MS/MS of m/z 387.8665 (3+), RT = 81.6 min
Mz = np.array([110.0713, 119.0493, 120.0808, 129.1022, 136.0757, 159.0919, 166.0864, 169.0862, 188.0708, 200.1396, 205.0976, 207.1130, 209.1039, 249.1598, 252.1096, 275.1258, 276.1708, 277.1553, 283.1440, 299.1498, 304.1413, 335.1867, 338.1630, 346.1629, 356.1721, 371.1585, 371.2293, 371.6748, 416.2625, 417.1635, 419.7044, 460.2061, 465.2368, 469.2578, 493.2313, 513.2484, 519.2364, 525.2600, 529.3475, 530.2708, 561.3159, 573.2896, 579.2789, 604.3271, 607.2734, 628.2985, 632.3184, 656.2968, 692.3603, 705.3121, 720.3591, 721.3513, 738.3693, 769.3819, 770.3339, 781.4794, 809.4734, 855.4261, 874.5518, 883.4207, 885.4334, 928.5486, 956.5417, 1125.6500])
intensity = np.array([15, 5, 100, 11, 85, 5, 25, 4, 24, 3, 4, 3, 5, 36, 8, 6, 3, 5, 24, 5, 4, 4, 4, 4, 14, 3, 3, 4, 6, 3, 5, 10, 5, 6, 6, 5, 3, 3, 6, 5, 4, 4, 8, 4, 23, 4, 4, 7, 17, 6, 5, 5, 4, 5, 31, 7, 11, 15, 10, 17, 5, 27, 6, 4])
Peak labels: 110.07 = imm H, 120.08 = imm F, 136.08 = imm Y, 166.09 = y1, 209.10 = internal AH, 249.16 = a2, 252.11 = internal HN, 275.13 = internal HH, 277.16 = b2, 346.16 = internal AHH, 356.17 = internal FAH, 460.21 = internal AHHN, 493.23 = internal FAHH, 513.25 = y4-NH3, 519.24 = internal YFAH, 530.27 = y4, 604.33 = a5, 632.32 = b5, 738.37 = y6, 769.38 = b6, 855.43 = a7, 883.42 = b7, 885.43 = y7
Best match: LYFAHHNLF - 80%; YLFAHNHLF - 20%
More than one peptide fits the precursor and some of the fragments.
Neutral mass: 1160.578 Da

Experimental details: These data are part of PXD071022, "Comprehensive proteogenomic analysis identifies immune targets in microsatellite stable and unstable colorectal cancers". The biological material was derived from Homo sapiens. The sample: material: primary tumor tissue (colon); clinical group: colorectal adenocarcinoma; extract: HLA class I peptides (W6/32 immunoprecipitation). No enzymatic digestion preceded the measurement of these peptides. Spectra from Orbitrap Ascend.